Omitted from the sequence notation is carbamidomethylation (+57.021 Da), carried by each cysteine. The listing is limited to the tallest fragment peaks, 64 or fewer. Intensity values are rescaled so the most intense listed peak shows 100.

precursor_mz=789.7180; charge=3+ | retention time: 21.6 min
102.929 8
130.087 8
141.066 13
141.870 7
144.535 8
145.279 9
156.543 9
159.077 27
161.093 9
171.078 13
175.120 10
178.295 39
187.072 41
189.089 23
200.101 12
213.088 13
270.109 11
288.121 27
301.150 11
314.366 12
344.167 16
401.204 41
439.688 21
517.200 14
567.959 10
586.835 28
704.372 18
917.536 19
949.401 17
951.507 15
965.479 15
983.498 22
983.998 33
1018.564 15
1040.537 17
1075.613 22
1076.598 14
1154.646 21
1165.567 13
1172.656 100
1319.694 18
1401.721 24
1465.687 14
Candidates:
  STSDGSPVM(ox)AVM(ox)PGTTDTIQVLK (highly likely, 90%)
Elemental formula: C98H167N25O38S2
Calculated monoisotopic mass: 2366.1345 Da
Mass error: -1.0 ppm
Share of listed intensity explained: 41%
Cleavages seen: 6 of 22
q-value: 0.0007
Order not shown by the fragments: S1-T2, S3-A10, G14-T15, T16-K23
Labelled peaks:
1172.66 → y11
586.84 → y11^2+
1401.72 → y13-NH3
189.09 → b2
1075.61 → y10
1154.65 → y11-H2O
917.54 → y8
1319.69 → y12
949.40 → b10
344.17 → internal PVM(ox)
951.51 → y18-H2O^2+
517.20 → b6-H2O
171.08 → b2-H2O
161.09 → a2
130.09 → y1-NH3

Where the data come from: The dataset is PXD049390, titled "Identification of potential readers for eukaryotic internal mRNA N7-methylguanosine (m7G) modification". Organism of origin: Homo sapiens. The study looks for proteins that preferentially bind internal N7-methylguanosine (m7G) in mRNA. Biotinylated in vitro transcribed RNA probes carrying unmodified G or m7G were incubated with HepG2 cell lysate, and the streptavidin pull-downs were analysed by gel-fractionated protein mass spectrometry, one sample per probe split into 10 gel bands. Experimental condition: strain: HepG2; material: cell lysate; extract: biotinylated RNA probe streptavidin pull-down; fraction: gel band 01. Digestion protease: trypsin. The instrument used was Orbitrap Fusion Lumos.